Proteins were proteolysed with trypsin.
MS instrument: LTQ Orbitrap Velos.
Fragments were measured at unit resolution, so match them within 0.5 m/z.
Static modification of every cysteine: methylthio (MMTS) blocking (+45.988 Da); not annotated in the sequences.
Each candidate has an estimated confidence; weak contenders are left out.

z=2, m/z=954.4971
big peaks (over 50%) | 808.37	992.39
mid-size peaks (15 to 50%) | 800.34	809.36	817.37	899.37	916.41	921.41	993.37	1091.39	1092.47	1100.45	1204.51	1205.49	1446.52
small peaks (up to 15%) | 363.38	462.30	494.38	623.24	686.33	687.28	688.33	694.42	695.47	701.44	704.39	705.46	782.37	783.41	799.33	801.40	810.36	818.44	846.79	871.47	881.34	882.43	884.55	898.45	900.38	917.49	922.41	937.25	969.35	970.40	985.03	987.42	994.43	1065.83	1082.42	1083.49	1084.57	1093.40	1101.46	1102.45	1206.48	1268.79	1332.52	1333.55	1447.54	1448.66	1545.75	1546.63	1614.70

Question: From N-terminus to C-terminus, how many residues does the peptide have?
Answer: 17 residues.

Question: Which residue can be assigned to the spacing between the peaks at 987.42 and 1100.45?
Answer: Here the gap is 113.03, a match for leucine or isoleucine (L/I) with its residue mass of 113.08.

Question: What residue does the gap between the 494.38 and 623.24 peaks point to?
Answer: The gap amounts to 128.86; the matching residue is glutamate (E) at residue mass 129.04.

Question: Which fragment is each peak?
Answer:
494.38	y4
623.24	y5 +E
694.42	y6 +A
808.37	y7 +N
921.41	y8 +I
992.39	y9 +A
1091.39	y10 +V
1204.51	y11 +L
1332.52	y12 +Q
1446.52	y13 +N
1545.75	y14 +V
846.79	y15++ +F
363.38	b3 +SQF
462.30	b4 +V
704.39	b6 +NQ
817.37	b7 +L
916.41	b8 +V
987.42	b9 +A
1100.45	b10 +I
1614.70	b15
686.33	b6-H2O
687.28	b6-NH3
799.33	b7-H2O
800.34	b7-NH3
898.45	b8-H2O
899.37	b8-NH3
969.35	b9-H2O
970.40	b9-NH3
1082.42	b10-H2O
1083.49	b10-NH3
688.33	b6-NH3 isotope
695.47	y6 isotope
801.40	b7-NH3 isotope
809.36	y7 isotope
818.44	b7 isotope
900.38	b8-NH3 isotope
917.49	b8 isotope
922.41	y8 isotope
993.37	y9 isotope
1084.57	b10-NH3 isotope
1092.47	y10 isotope
1101.46	b10 isotope
1205.49	y11 isotope
1333.55	y12 isotope
1447.54	y13 isotope
1546.63	y14 isotope

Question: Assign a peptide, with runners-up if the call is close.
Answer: SQFVNQLVAINAEAEFK 99%